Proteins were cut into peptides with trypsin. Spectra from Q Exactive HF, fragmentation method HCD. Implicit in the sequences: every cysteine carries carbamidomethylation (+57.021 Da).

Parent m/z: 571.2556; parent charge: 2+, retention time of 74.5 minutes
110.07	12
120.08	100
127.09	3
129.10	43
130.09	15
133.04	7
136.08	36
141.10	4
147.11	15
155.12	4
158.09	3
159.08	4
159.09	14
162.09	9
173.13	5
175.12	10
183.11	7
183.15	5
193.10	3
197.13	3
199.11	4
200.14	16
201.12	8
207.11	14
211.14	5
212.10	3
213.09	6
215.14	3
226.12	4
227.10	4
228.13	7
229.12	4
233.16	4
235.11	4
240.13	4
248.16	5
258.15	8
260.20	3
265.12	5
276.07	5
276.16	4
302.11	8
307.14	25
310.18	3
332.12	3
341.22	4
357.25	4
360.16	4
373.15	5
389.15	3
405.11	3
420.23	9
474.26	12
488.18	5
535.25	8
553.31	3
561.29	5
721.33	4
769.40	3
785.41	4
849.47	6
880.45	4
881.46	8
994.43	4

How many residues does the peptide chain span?
Length: 9 residues.

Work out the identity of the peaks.
y1 +K (147.11), y2 +C (307.14), y3 +I (420.23), y4 +D (535.25), y5 +W (721.33), y8 +SDA (994.43), b2 +FS (235.11), y1-H2O (129.10), y1-NH3 (130.09), b3-H2O (332.12), a2 (207.11), int(DAW) (373.15), int(DIC) (389.15), int(DAWD) (488.18), F immonium (120.08), C(cam) immonium (133.04), W immonium (159.09)

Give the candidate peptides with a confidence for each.
FSDAWDICK
Confidence in the match: 0.99